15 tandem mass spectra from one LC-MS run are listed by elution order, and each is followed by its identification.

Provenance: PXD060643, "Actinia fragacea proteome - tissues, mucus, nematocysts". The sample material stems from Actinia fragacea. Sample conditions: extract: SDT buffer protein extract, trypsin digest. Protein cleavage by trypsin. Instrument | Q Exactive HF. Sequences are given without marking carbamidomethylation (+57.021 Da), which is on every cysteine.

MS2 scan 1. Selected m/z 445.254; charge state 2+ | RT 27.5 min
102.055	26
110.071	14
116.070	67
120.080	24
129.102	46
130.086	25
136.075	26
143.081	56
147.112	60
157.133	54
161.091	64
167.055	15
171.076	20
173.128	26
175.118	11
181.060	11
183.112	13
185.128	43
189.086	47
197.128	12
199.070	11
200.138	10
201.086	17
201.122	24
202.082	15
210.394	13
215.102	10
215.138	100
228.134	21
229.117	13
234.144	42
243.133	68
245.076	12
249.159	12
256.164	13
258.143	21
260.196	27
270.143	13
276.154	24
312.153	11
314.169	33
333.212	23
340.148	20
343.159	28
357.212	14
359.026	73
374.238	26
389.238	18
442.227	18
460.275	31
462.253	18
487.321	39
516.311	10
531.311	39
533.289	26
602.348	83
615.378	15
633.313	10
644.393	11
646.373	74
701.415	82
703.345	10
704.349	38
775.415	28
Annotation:
m/z 147.11: y1 +K
m/z 260.20: y2 +L
m/z 374.24: y3 +N
m/z 487.32: y4 +I
m/z 602.35: y5 +D
m/z 701.42: y6 +V
m/z 189.09: b2 +ST
m/z 129.10: y1-H2O
m/z 130.09: y1-NH3
m/z 357.21: y3-NH3
m/z 171.08: b2-H2O
m/z 270.14: b3-H2O
m/z 161.09: a2
m/z 343.16: int. DIN
m/z 442.23: int. VDIN
ID: STVDINLK - confident, 99%
Modifications: none; Calculated monoisotopic mass: 888.4916 Da; Bonds covered: 6 of 7; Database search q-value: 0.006; Stretches of unproven order: S1-T2

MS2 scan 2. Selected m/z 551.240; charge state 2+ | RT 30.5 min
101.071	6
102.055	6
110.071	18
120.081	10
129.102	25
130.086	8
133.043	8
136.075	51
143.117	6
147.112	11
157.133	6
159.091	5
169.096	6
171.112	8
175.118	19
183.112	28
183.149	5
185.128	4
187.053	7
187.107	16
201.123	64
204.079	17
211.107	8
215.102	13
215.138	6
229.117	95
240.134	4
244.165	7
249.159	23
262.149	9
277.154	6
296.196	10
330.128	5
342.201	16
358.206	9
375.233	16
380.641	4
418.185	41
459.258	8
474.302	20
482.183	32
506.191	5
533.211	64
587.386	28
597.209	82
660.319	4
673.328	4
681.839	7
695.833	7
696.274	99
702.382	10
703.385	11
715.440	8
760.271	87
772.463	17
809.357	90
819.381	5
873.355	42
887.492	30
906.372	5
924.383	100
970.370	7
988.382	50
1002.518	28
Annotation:
m/z 175.12: y1 +R
m/z 482.18: y3 +CM[Oxidation]
m/z 597.21: y4 +D
m/z 760.27: y5 +Y
m/z 380.64: y5 2+
m/z 873.36: y6 +L
m/z 988.38: y7 +D
m/z 229.12: b2 +ID
m/z 342.20: b3 +L
m/z 418.19: y3-CH4SO
m/z 533.21: y4-CH4SO
m/z 696.27: y5-CH4SO
m/z 809.36: y6-CH4SO
m/z 924.38: y7-CH4SO
m/z 970.37: y7-H2O
m/z 211.11: b2-H2O
m/z 201.12: a2
m/z 133.04: Imm-C(cam)
m/z 136.08: Imm-Y
ID: IDLYDCM[Oxidation]R - confident, 99%
Modifications: oxidation on M7; Calculated monoisotopic mass: 1100.4631 Da; Bonds covered: 6 of 7; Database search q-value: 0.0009; Stretches of unproven order: C6-M7

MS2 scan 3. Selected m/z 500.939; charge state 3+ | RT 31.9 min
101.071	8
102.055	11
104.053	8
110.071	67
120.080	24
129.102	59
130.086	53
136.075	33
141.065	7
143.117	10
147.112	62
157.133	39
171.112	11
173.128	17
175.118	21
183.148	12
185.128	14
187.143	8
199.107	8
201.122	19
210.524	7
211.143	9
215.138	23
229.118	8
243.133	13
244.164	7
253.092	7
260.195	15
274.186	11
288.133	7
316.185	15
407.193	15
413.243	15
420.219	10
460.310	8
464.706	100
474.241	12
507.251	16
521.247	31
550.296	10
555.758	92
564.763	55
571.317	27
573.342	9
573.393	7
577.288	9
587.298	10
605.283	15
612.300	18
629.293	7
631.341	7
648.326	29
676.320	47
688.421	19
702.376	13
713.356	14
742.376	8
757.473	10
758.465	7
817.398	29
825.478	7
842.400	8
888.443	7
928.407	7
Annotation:
m/z 147.11: y1 +K
m/z 260.20: y2 +L
m/z 187.14: y3 2+ +L
m/z 460.31: y4 +S
m/z 573.39: y5 +I
m/z 688.42: y6 +D
m/z 825.48: y7 +H
m/z 413.24: y7 2+
m/z 474.24: b4
m/z 605.28: b5 +M
m/z 676.32: b6 +A
m/z 407.19: b7 2+ +H
m/z 928.41: b8 +D
m/z 464.71: b8 2+
m/z 521.25: b9 2+ +I
m/z 564.76: b10 2+ +S
m/z 129.10: y1-H2O
m/z 130.09: y1-NH3
m/z 555.76: b10-H2O 2+
m/z 612.30: b11-H2O 2+
m/z 577.29: a5
m/z 648.33: a6
m/z 173.13: int. IS-CO
m/z 201.12: int. IS
m/z 229.12: int. DI
m/z 253.09: int. HD
m/z 104.05: Imm-M
m/z 110.07: Imm-H
m/z 136.08: Imm-Y
ID: RPYGMAHDISLLK - confident, 99%
Modifications: none; Calculated monoisotopic mass: 1499.7919 Da; Bonds covered: 9 of 12; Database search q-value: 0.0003; Stretches of unproven order: R1-G4

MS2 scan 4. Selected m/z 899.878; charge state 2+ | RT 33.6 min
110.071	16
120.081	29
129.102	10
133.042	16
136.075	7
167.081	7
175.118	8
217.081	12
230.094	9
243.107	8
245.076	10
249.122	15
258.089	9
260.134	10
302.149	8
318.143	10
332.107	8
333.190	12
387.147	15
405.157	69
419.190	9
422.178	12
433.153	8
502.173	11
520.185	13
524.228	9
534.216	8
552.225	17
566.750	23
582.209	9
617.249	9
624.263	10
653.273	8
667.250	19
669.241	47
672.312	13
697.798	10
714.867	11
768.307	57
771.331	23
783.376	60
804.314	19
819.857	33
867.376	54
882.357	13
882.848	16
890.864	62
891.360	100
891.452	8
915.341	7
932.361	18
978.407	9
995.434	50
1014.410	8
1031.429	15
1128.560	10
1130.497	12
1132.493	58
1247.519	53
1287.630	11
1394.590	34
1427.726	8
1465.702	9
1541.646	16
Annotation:
m/z 175.12: y1 +R
m/z 422.18: y3 +SC
m/z 582.21: y4 +C
m/z 669.24: y5 +S
m/z 768.31: y6 +V
m/z 867.38: y7 +V
m/z 995.43: y8 +Q
m/z 1132.49: y9 +H
m/z 566.75: y9 2+
m/z 1247.52: y10 +D
m/z 624.26: y10 2+
m/z 1394.59: y11 +F
m/z 697.80: y11 2+
m/z 1541.65: y12 +F
m/z 771.33: y12 2+
m/z 819.86: y13 2+ +P
m/z 258.09: b2 +CP
m/z 405.16: b3 +F
m/z 552.23: b4 +F
m/z 667.25: b5 +D
m/z 804.31: b6 +H
m/z 932.36: b7 +Q
m/z 1031.43: b8 +V
m/z 1130.50: b9 +V
m/z 978.41: y8-NH3
m/z 387.15: b3-H2O
m/z 534.22: b4-H2O
m/z 915.34: b7-NH3
m/z 1014.41: b8-NH3
m/z 133.04: a1
m/z 230.09: a2
m/z 524.23: a4
m/z 890.86: precursor-H2O 2+
m/z 891.36: precursor-NH3 2+
m/z 110.07: Imm-H
m/z 120.08: Imm-F
ID: CPFFDHQVVSCSCR - confident, 99%
Modifications: only the fixed ones; Calculated monoisotopic mass: 1797.7385 Da; Bonds covered: 12 of 13; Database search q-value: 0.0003; Stretches of unproven order: S12-C13

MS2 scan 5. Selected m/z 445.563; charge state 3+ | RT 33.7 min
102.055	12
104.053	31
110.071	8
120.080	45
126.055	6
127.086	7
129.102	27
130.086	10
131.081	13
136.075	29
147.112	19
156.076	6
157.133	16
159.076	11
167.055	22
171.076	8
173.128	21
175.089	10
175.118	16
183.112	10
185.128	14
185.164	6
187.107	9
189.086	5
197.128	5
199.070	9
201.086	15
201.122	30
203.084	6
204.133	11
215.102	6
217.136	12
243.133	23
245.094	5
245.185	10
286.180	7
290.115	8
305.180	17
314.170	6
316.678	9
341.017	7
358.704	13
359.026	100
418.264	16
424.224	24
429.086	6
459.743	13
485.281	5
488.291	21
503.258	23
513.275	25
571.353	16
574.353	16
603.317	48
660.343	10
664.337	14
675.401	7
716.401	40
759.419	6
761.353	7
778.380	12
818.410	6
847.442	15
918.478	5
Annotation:
m/z 175.12: y1 +R
m/z 488.29: y4 +ANK
m/z 603.32: y5 +D
m/z 716.40: y6 +L
m/z 358.70: y6 2+
m/z 847.44: y7 +M
m/z 424.22: y7 2+
m/z 918.48: y8 +A
m/z 459.74: y8 2+
m/z 503.26: y9 2+ +S
m/z 199.07: b2-H2O
m/z 102.06: a1
m/z 189.09: a2
m/z 290.12: int. SAM
m/z 104.05: Imm-M
ID: ESLSAMLDANKR - confident, 99%
Modifications: none; Calculated monoisotopic mass: 1333.6660 Da; Bonds covered: 7 of 11; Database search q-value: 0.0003; Stretches of unproven order: E1-L3, A9-K11

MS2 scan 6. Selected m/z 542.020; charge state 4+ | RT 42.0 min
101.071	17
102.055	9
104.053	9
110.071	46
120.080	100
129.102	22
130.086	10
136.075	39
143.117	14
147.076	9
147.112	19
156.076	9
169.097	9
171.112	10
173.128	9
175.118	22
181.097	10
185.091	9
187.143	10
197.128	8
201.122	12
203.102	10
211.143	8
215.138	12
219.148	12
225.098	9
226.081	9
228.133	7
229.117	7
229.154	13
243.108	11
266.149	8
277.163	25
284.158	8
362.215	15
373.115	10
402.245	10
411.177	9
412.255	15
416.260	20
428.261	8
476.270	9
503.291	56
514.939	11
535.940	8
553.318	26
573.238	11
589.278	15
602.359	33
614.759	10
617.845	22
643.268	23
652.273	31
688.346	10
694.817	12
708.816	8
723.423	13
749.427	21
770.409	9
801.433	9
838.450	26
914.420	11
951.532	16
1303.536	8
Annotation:
m/z 175.12: y1 +R
m/z 402.25: y3 +NI
m/z 503.29: y4 +T
m/z 602.36: y5 +V
m/z 749.43: y6 +F
m/z 228.13: b3 +GGI
m/z 573.24: b11 2+
m/z 1303.54: b13 +TG
m/z 652.27: b13 2+
m/z 708.82: b14 2+ +I
m/z 614.76: b12-H2O 2+
m/z 643.27: b13-H2O 2+
m/z 110.07: Imm-H
m/z 120.08: Imm-F
ID: GGIDHPHVGCDTGIFVTNIR - probable, 90%
Modifications: only the fixed ones; Calculated monoisotopic mass: 2164.0484 Da; Bonds covered: 8 of 19; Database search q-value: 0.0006; Stretches of unproven order: G1-I3, D4-D11, T12-G13, N18-I19

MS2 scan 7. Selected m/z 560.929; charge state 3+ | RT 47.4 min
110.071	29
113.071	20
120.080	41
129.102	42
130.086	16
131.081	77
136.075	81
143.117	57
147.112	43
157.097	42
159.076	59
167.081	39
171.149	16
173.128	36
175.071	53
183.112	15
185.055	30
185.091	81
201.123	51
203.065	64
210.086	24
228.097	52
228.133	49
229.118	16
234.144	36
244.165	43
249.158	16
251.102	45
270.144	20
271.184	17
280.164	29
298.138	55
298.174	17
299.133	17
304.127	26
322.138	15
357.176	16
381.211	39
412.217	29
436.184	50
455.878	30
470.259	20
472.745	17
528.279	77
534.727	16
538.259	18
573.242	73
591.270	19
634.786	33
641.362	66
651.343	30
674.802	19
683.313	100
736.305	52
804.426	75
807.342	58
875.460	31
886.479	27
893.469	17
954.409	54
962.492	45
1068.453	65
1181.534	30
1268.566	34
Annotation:
m/z 147.11: y1 +K
m/z 436.18: y3 +CE
m/z 573.24: y4 +H
m/z 736.31: y5 +Y
m/z 807.34: y6 +A
m/z 954.41: y7 +F
m/z 1068.45: y8 +N
m/z 534.73: y8 2+
m/z 1181.53: y9 +L
m/z 591.27: y9 2+
m/z 1268.57: y10 +S
m/z 634.79: y10 2+
m/z 683.31: y11 2+ +P
m/z 455.88: y11 3+
m/z 203.07: b2 +DS
m/z 129.10: y1-H2O
m/z 130.09: y1-NH3
m/z 674.80: y11-NH3 2+
m/z 185.06: b2-H2O
m/z 298.14: b3-H2O
m/z 175.07: a2
m/z 157.10: int. PS-CO
m/z 167.08: int. PS-H2O
m/z 173.13: int. SL-CO
m/z 183.11: int. SL-H2O
m/z 185.09: int. PS
m/z 201.12: int. SL
m/z 228.13: int. LN
m/z 280.16: int. SLP-H2O
m/z 298.17: int. SLP
m/z 412.22: int. PSLN
m/z 110.07: Imm-H
m/z 120.08: Imm-F
m/z 136.08: Imm-Y
ID: DSLPSLNFAYHCEK - confident, 99%
Modifications: only the fixed ones; Calculated monoisotopic mass: 1679.7614 Da; Bonds covered: 11 of 13; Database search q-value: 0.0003; Stretches of unproven order: D1-S2, C12-E13
Likely also present: ASSAYIFFSK, 2+, precursor 560.79. Ions: b2 159.08, y2 234.14, y3 381.21, y4 528.28, y5 641.36, y6 804.43, y7 875.46, y8 962.49

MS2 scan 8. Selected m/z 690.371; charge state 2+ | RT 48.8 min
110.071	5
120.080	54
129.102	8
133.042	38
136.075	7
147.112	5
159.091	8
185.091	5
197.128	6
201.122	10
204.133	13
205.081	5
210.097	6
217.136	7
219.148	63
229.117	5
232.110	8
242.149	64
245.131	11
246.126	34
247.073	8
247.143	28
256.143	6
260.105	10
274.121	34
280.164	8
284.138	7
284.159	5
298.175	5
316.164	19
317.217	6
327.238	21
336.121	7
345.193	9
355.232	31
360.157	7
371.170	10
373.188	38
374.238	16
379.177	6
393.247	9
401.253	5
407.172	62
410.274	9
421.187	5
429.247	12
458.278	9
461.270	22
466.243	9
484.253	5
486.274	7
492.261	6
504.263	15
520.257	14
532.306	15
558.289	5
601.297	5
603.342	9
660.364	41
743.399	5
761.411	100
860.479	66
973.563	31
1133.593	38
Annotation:
m/z 147.11: y1 +K
m/z 204.13: y2 +G
m/z 317.22: y3 +L
m/z 374.24: y4 +G
m/z 461.27: y5 +S
m/z 532.31: y6 +A
m/z 603.34: y7 +A
m/z 660.36: y8 +G
m/z 761.41: y9 +T
m/z 860.48: y10 +V
m/z 973.56: y11 +L
m/z 1133.59: y12 +C
m/z 247.14: b2 +FV
m/z 407.17: b3 +C
m/z 520.26: b4 +L
m/z 129.10: y1-H2O
m/z 743.40: y9-H2O
m/z 219.15: a2
m/z 379.18: a3
m/z 492.26: a4
m/z 201.12: int. VT
m/z 232.11: int. VC-CO
m/z 246.13: int. CL-CO
m/z 260.11: int. VC
m/z 274.12: int. CL
m/z 373.19: int. VCL
m/z 120.08: Imm-F
m/z 133.04: Imm-C(cam)
ID: FVCLVTGAASGLGK - confident, 99%
Modifications: only the fixed ones; Calculated monoisotopic mass: 1378.7279 Da; Bonds covered: 12 of 13; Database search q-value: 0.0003; Stretches of unproven order: F1-V2

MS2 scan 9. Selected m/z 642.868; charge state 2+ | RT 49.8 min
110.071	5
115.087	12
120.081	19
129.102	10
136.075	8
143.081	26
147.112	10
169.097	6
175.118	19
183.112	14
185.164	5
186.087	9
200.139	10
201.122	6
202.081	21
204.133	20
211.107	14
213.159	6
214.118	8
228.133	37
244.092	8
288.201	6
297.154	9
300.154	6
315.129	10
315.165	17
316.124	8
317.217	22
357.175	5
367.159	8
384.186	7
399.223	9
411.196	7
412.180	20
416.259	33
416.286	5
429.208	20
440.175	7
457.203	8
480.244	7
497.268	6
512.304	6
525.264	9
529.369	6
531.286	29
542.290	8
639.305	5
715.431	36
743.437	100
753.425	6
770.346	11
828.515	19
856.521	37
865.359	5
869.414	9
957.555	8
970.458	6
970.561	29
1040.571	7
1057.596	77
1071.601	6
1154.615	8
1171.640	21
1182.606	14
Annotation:
m/z 175.12: y1 +R
m/z 288.20: y2 +L
m/z 416.26: y3 +Q
m/z 531.29: y4 +D
m/z 743.44: y6 +VL
m/z 856.52: y7 +L
m/z 970.56: y8 +N
m/z 1057.60: y9 +S
m/z 1171.64: y10 +N
m/z 228.13: b2 +IN
m/z 315.17: b3 +S
m/z 429.21: b4 +N
m/z 542.29: b5 +L
m/z 1040.57: y9-NH3
m/z 1154.62: y10-NH3
m/z 211.11: b2-NH3
m/z 297.15: b3-H2O
m/z 411.20: b4-H2O
m/z 412.18: b4-NH3
m/z 525.26: b5-NH3
m/z 200.14: a2
m/z 185.16: int. LV-CO
m/z 202.08: int. NS
m/z 213.16: int. LV
m/z 244.09: int. DQ
m/z 316.12: int. NSN
m/z 357.18: int. LDQ
ID: INSNLVLDQLR - confident, 99%
Modifications: none; Calculated monoisotopic mass: 1283.7197 Da; Bonds covered: 9 of 10; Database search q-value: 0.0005; Stretches of unproven order: V6-L7

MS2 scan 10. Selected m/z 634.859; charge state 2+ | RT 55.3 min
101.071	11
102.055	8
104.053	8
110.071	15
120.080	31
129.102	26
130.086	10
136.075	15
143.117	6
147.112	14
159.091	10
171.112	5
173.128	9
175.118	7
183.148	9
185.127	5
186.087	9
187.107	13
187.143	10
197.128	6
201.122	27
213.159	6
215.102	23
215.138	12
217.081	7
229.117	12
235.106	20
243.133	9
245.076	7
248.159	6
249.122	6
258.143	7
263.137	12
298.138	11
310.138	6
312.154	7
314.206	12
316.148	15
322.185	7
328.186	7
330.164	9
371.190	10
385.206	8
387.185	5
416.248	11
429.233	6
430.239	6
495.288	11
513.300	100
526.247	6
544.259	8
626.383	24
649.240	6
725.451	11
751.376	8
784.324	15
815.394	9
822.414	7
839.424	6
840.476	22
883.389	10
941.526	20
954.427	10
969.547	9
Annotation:
m/z 147.11: y1 +K
m/z 248.16: y2 +T
m/z 416.25: y4 +PA
m/z 513.30: y5 +P
m/z 626.38: y6 +L
m/z 725.45: y7 +V
m/z 840.48: y8 +D
m/z 941.53: y9 +T
m/z 215.10: b2 +VD
m/z 328.19: b3 +L
m/z 429.23: b4 +T
m/z 544.26: b5 +D
m/z 129.10: y1-H2O
m/z 130.09: y1-NH3
m/z 495.29: y5-H2O
m/z 526.25: b5-H2O
m/z 187.11: a2
m/z 298.14: int. TDV-H2O
m/z 312.15: int. DLT-H2O
m/z 316.15: int. TDV
m/z 330.16: int. DLT
ID: VDLTDVLPPATK - confident, 99%
Modifications: none; Calculated monoisotopic mass: 1267.7024 Da; Bonds covered: 9 of 11; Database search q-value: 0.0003; Stretches of unproven order: V1-D2, P9-A10

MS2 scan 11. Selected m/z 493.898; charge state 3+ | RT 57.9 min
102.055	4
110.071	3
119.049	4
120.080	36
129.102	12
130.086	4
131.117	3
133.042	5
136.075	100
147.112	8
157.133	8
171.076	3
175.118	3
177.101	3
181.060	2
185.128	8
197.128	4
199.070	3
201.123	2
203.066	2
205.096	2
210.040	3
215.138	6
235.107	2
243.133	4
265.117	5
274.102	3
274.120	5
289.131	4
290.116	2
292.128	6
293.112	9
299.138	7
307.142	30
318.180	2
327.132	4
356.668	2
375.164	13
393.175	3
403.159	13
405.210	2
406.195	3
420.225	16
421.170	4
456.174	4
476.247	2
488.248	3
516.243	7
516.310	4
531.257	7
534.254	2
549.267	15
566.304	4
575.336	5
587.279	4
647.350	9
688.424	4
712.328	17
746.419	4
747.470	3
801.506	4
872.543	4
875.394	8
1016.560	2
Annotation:
m/z 147.11: y1 +K
m/z 307.14: y2 +C
m/z 420.23: y3 +I
m/z 549.27: y4 +E
m/z 712.33: y5 +Y
m/z 356.67: y5 2+
m/z 875.39: y6 +Y
m/z 274.10: b3 +ESG
m/z 421.17: b4 +F
m/z 534.25: b5 +L
m/z 129.10: y1-H2O
m/z 130.09: y1-NH3
m/z 289.13: y2-H2O
m/z 290.12: y2-NH3
m/z 531.26: y4-H2O
m/z 199.07: b2-H2O
m/z 403.16: b4-H2O
m/z 516.24: b5-H2O
m/z 587.28: b6-H2O
m/z 102.06: a1
m/z 393.18: a4
m/z 157.13: int. LA-CO
m/z 177.10: int. GF-CO
m/z 185.13: int. LA
m/z 205.10: int. GF
m/z 215.14: int. EI-CO
m/z 235.11: int. AY
m/z 243.13: int. EI
m/z 265.12: int. YE-CO
m/z 274.12: int. IC
m/z 292.13: int. SGF
m/z 293.11: int. YE
m/z 299.14: int. YY-CO
m/z 318.18: int. GFL
m/z 327.13: int. YY
m/z 405.21: int. SGFL
m/z 406.20: int. YEI
m/z 456.17: int. YYE
m/z 120.08: Imm-F
m/z 133.04: Imm-C(cam)
m/z 136.08: Imm-Y
ID: ESGFLAYYEICK - confident, 99%
Modifications: only the fixed ones; Calculated monoisotopic mass: 1478.6752 Da; Bonds covered: 9 of 11; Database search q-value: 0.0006; Stretches of unproven order: E1-G3

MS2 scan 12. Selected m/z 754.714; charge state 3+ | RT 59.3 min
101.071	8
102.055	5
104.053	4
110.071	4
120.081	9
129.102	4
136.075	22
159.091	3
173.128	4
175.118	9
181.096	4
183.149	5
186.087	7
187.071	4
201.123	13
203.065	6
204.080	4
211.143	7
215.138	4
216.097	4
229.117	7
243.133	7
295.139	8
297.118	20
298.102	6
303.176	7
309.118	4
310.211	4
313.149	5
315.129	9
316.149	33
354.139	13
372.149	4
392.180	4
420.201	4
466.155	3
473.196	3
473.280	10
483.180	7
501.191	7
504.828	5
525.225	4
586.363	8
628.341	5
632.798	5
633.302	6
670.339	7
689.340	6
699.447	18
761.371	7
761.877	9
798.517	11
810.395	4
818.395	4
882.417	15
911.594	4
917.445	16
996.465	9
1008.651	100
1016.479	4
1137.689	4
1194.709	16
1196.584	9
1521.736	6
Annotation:
m/z 175.12: y1 +R
m/z 420.20: y4 +GGM
m/z 670.34: y6 +HI
m/z 882.42: y8 +PD
m/z 996.47: y9 +N
m/z 1196.58: y11 +SL
m/z 1521.74: y14 +PDL
m/z 761.37: y14 2+
m/z 818.40: y15 2+ +N
m/z 917.45: y17 2+ +PT
m/z 203.07: b2 +SD
m/z 316.15: b3 +L
m/z 295.14: int. PTN-H2O
m/z 313.15: int. PTN
m/z 525.23: int. PTNPD
m/z 104.05: Imm-M
m/z 110.07: Imm-H
m/z 761.88: y14 2+ 13C
ID: SDLIPTNPDLSLNPDHIGGMR - confident, 99%
Modifications: none; Calculated monoisotopic mass: 2261.1110 Da; Bonds covered: 11 of 20; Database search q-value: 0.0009; Stretches of unproven order: S1-D2, P5-T6, P8-L10, S11-L12, P14-D15, H16-I17, G18-M20

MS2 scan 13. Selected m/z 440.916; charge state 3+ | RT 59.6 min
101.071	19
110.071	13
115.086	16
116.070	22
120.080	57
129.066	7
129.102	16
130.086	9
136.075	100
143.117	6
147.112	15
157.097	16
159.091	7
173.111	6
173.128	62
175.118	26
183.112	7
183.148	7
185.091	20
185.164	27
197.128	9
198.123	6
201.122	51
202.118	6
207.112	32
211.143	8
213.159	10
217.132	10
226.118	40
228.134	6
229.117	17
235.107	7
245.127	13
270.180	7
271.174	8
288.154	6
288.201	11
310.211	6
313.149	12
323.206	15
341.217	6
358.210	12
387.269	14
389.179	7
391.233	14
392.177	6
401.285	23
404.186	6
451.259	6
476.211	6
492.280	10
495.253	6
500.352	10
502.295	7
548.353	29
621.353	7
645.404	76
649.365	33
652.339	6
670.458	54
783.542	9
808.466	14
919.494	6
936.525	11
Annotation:
m/z 175.12: y1 +R
m/z 288.20: y2 +L
m/z 401.29: y3 +L
m/z 548.35: y4 +F
m/z 645.40: y5 +P
m/z 323.21: y5 2+
m/z 808.47: y6 +Y
m/z 936.53: y7 +Q
m/z 201.12: b2 +SI
m/z 288.15: b3 +S
m/z 271.17: y2-NH3
m/z 919.49: y7-NH3
m/z 183.11: b2-H2O
m/z 495.25: b5-H2O
m/z 173.13: a2
m/z 157.10: int. SP-CO
m/z 185.09: int. SP
m/z 198.12: int. PQ-CO
m/z 217.13: int. PF-CO
m/z 226.12: int. PQ
m/z 245.13: int. PF
m/z 313.15: int. SPQ
m/z 358.21: int. PFL
m/z 389.18: int. PQY
m/z 476.21: int. SPQY
m/z 101.07: Imm-Q
m/z 120.08: Imm-F
m/z 136.08: Imm-Y
ID: SISPQYPFLLR - confident, 99%
Modifications: none; Calculated monoisotopic mass: 1319.7238 Da; Bonds covered: 9 of 10; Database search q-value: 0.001; Stretches of unproven order: S1-I2
Likely also present: VLGLVLLR, 2+, precursor 441.81. Ions: b2 213.16, b3 270.18, y4 500.35, y6 670.46, y7 783.54

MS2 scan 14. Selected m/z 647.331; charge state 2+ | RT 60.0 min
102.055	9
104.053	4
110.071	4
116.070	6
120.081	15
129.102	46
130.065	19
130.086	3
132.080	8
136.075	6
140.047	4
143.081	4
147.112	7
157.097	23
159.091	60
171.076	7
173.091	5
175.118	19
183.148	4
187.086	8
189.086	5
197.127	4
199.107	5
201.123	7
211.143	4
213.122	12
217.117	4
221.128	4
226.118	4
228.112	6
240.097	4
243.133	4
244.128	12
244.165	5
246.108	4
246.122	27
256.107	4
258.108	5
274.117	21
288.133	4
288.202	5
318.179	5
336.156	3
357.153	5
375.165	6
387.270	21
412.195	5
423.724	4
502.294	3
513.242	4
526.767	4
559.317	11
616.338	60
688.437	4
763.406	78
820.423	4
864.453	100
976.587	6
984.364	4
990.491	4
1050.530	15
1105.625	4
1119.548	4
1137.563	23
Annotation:
m/z 175.12: y1 +R
m/z 288.20: y2 +L
m/z 387.27: y3 +V
m/z 502.29: y4 +D
m/z 559.32: y5 +G
m/z 616.34: y6 +G
m/z 763.41: y7 +F
m/z 864.45: y8 +T
m/z 1050.53: y9 +W
m/z 1137.56: y10 +S
m/z 157.10: b2 +GV
m/z 244.13: b3 +S
m/z 1119.55: b11
m/z 423.72: y8-H2O 2+
m/z 226.12: b3-H2O
m/z 412.20: b4-H2O
m/z 513.24: b5-H2O
m/z 129.10: a2
m/z 246.12: int. SW-CO
m/z 256.11: int. SW-H2O
m/z 274.12: int. SW
m/z 288.13: int. WT
m/z 357.15: int. SWT-H2O
m/z 375.17: int. SWT
m/z 120.08: Imm-F
m/z 159.09: Imm-W
ID: GVSWTFGGDVLR - confident, 99%
Modifications: none; Calculated monoisotopic mass: 1292.6513 Da; Bonds covered: 10 of 11; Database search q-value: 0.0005; Stretches of unproven order: G1-V2

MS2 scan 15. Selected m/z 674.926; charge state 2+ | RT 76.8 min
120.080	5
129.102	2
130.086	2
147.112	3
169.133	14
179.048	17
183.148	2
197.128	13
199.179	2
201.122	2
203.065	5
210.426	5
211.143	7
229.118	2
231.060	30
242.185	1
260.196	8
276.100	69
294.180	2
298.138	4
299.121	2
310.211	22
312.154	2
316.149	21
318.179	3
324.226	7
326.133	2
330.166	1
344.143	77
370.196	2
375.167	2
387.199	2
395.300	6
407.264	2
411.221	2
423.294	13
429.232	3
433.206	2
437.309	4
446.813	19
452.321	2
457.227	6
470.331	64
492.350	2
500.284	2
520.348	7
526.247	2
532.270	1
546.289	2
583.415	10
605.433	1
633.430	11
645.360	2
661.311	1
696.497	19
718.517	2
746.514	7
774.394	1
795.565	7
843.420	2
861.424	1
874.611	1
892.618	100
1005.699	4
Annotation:
m/z 147.11: y1 +K
m/z 260.20: y2 +L
m/z 470.33: y4 +PI
m/z 583.42: y5 +L
m/z 696.50: y6 +L
m/z 795.57: y7 +V
m/z 892.62: y8 +P
m/z 446.81: y8 2+
m/z 1005.70: y9 +L
m/z 231.06: b2 +DD
m/z 344.14: b3 +L
m/z 457.23: b4 +L
m/z 129.10: y1-H2O
m/z 130.09: y1-NH3
m/z 242.19: y2-H2O
m/z 452.32: y4-H2O
m/z 326.13: b3-H2O
m/z 203.07: a2
m/z 316.15: a3
m/z 429.23: a4
m/z 169.13: int. PV-CO
m/z 183.15: int. LP-CO
m/z 197.13: int. PV
m/z 201.12: int. DL-CO
m/z 211.14: int. LP
m/z 229.12: int. DL
m/z 310.21: int. LPV
m/z 324.23: int. LLP
m/z 423.29: int. LLPV
m/z 437.31: int. LLPI
m/z 520.35: int. PVLLP
m/z 633.43: int. PVLLPI
ID: DDLLPVLLPILK - confident, 99%
Modifications: none; Calculated monoisotopic mass: 1347.8377 Da; Bonds covered: 9 of 11; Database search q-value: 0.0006; Stretches of unproven order: P9-I10